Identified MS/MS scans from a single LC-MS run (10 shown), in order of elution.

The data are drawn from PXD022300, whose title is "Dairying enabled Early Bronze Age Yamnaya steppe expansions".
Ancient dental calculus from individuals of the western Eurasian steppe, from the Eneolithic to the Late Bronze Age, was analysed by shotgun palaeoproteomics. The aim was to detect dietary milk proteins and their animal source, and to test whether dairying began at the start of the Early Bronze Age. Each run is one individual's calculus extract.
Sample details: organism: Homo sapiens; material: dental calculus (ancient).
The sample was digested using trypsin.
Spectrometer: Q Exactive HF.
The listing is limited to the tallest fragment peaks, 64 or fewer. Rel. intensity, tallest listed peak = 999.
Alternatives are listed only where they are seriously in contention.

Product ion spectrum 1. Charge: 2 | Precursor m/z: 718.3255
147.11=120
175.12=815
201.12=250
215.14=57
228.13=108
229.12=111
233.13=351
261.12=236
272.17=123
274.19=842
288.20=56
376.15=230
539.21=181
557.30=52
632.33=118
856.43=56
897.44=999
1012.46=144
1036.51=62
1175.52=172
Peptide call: YPYDPENPADVR
Assignment confidence: 0.99
Also possible: -
Assigned peaks: 175.12 y1 | 233.13 a2 | 261.12 b2 | 274.19 y2 | 376.15 int(PYD) | 539.21 b4 | 557.30 y5 | 897.44 y8 | 1012.46 y9 | 1175.52 y10

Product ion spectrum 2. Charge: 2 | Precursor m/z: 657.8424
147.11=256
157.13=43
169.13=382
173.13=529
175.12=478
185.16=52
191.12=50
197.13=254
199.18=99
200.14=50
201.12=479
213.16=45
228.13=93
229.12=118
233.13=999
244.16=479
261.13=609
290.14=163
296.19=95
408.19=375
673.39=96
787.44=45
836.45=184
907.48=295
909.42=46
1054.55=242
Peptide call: M(ox)LFAYSAATVPK
Assignment confidence: 0.99
Also possible: -
Assigned peaks: 147.11 y1 | 173.13 int(TV-CO) | 197.13 b2-CH4SO | 201.12 int(TV) | 233.13 a2 | 244.16 y2 | 261.13 b2 | 408.19 b3 | 673.39 y7 | 836.45 y8 | 907.48 y9 | 1054.55 y10

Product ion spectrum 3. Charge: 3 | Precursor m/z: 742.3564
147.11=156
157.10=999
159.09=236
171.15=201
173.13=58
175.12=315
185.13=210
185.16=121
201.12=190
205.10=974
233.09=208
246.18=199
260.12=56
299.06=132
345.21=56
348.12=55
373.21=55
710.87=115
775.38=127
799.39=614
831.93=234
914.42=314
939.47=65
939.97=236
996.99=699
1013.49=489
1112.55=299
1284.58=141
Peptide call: TMDSQIEGRPSADYLWEVK
Assignment confidence: 0.90
Also possible: -
Assigned peaks: 147.11 y1 | 159.09 W immonium | 205.10 a2 | 233.09 b2 | 246.18 y2 | 348.12 b3 | 710.87 y12++ | 775.38 y13++ | 831.93 y14++ | 939.47 y16++ | 996.99 y17++

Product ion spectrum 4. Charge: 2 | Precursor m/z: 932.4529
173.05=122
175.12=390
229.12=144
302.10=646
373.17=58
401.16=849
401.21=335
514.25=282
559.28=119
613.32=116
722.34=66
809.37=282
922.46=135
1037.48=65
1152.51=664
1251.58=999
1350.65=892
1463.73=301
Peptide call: GEEVVVVDDLSYGTPER
Assignment confidence: 0.99
Also possible: -
Assigned peaks: 175.12 y1 | 229.12 int(EV) | 401.21 y3 | 514.25 b5 | 559.28 y5 | 613.32 b6 | 722.34 y6 | 809.37 y7 | 922.46 y8 | 1037.48 y9 | 1152.51 y10 | 1251.58 y11 | 1350.65 y12

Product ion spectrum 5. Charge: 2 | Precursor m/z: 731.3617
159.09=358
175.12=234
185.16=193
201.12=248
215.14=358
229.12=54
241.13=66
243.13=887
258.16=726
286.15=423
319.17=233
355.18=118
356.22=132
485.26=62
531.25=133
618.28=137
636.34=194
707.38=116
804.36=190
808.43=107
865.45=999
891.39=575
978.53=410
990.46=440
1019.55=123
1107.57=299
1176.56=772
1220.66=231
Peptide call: WVSVVSWSPDGSR
Assignment confidence: 0.99
Also possible: -
Assigned peaks: 159.09 W immonium | 175.12 y1 | 258.16 a2 | 286.15 b2 | 319.17 y3 | 355.18 b3-H2O | 531.25 y5 | 618.28 y6 | 804.36 y7 | 891.39 y8 | 990.46 y9 | 1176.56 y11
Likely co-fragmented peptide: IELELGTAAVYAGR, charge 2, m/z 731.90; its peaks: 243.13 b2 | 356.22 b3 | 485.26 b4 | 636.34 y6 | 707.38 y7 | 808.43 y8 | 865.45 y9 | 978.53 y10 | 1107.57 y11 | 1220.66 y12

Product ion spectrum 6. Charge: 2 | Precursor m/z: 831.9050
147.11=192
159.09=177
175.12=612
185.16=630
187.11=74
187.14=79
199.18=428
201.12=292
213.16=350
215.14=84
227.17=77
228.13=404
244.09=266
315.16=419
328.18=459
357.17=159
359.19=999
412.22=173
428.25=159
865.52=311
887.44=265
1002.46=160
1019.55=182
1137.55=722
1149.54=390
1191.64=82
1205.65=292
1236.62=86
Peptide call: VLDWFDGKLDDPDK
Assignment confidence: 0.99
Also possible: -
Assigned peaks: 147.11 y1 | 159.09 W immonium | 185.16 a2 | 213.16 b2 | 328.18 b3 | 359.19 y3 | 887.44 y8 | 1002.46 y9 | 1149.54 y10

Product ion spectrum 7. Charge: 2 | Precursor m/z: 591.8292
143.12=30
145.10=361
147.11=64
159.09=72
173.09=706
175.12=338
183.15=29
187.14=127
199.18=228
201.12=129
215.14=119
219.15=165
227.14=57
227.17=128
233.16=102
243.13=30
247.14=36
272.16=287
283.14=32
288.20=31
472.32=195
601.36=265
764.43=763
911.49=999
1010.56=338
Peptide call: TAVFYEALLR
Assignment confidence: 0.99
Also possible: -
Assigned peaks: 145.10 a2 | 173.09 b2 | 175.12 y1 | 199.18 int(LL-CO) | 219.15 int(VF-CO) | 227.17 int(LL) | 247.14 int(VF) | 272.16 b3 | 288.20 y2 | 472.32 y4 | 601.36 y5 | 764.43 y6 | 911.49 y7 | 1010.56 y8

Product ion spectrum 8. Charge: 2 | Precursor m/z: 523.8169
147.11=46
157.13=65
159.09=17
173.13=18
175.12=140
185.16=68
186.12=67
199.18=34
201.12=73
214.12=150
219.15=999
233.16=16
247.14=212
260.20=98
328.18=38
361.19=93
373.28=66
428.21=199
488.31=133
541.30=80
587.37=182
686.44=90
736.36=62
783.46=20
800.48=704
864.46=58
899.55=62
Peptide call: FVNVVDILK
Assignment confidence: 0.99
Also possible: -
Assigned peaks: 147.11 y1 | 186.12 int(VN-CO) | 214.12 int(VN) | 219.15 a2 | 247.14 b2 | 260.20 y2 | 328.18 int(VDI) | 361.19 b3 | 373.28 y3 | 428.21 int(NVVD) | 488.31 y4 | 587.37 y5 | 686.44 y6 | 783.46 y7-NH3 | 800.48 y7 | 899.55 y8

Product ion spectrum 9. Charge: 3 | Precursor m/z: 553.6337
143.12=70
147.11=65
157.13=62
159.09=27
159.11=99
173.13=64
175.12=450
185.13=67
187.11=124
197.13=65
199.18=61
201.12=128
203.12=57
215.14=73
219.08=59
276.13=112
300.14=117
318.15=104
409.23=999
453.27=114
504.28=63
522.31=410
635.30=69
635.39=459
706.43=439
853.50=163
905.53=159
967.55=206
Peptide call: VSMVFQNFALLPHR
Assignment confidence: 0.99
Also possible: -
Assigned peaks: 157.13 int(AL-CO) | 159.11 a2 | 175.12 y1 | 185.13 int(AL) | 187.11 b2 | 219.08 int(SM) | 276.13 int(FQ) | 300.14 b3-H2O | 318.15 b3 | 409.23 y3 | 522.31 y4 | 635.39 y5 | 706.43 y6 | 853.50 y7 | 967.55 y8

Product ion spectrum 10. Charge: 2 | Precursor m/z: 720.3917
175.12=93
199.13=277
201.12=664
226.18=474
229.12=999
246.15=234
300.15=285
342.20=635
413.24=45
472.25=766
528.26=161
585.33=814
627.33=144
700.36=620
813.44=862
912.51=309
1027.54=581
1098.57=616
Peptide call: DLLADVLDIPEAR
Assignment confidence: 0.99
Also possible: -
Assigned peaks: 175.12 y1 | 201.12 a2 | 229.12 b2 | 246.15 y2 | 300.15 int(LAD) | 342.20 b3 | 413.24 b4 | 472.25 y4 | 528.26 b5 | 585.33 y5 | 627.33 b6 | 700.36 y6 | 813.44 y7 | 912.51 y8 | 1027.54 y9 | 1098.57 y10